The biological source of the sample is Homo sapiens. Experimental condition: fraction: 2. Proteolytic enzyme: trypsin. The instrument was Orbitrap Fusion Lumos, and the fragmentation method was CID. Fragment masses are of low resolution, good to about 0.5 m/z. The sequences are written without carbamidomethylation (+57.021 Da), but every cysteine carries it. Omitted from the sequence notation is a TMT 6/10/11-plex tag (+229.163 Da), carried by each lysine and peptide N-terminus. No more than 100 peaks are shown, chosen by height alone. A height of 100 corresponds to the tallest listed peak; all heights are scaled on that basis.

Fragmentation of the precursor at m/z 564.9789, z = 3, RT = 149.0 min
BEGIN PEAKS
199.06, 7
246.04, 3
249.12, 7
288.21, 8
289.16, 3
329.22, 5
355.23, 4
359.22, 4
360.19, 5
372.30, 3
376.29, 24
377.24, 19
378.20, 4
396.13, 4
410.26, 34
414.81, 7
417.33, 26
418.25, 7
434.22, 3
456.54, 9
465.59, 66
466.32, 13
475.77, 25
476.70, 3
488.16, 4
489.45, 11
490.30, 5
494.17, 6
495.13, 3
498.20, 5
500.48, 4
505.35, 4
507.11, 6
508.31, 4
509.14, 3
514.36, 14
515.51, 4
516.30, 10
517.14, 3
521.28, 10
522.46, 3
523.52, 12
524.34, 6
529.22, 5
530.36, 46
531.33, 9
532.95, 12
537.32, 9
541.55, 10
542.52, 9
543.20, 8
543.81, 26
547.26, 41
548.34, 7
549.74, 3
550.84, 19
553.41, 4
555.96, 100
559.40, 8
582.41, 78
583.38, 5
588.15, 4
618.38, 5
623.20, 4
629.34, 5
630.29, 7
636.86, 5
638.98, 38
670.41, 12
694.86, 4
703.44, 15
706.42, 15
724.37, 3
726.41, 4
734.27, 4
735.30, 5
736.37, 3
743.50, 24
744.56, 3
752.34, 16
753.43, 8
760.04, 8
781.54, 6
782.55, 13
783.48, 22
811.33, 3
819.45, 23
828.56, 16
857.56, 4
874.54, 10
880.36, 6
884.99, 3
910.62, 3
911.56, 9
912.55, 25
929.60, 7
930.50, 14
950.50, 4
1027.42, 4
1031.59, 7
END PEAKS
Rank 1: SIM(ox)ELMNVLELR - 90%
Mass error: -0.3 ppm | Matched intensity: 33% | Bond coverage: 8 of 11 | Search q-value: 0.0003 | Protein: Structural maintenance of chromosomes protein 3 (SMC3, Q9UQE7) | Taxon: Homo sapiens | Neutral mass: 1691.915 Da | Order not shown by the fragments: S1-E4
Peak assignments:
  582.41 b8(2+)
  530.36 y4
  638.98 b9(2+)
  410.26 b5(2+)
  417.33 y3
  475.77 b6(2+)
  743.50 y6
  819.45 b5
  706.42 b4
  703.44 b10(2+)
  532.95 b7(2+)
  874.54 y7
  531.33 y4 M+1
  760.04 b11(2+)
  288.21 y2
  418.25 y3 M+1
  950.50 b6
  744.56 y6 M+1
  372.30 y6(2+)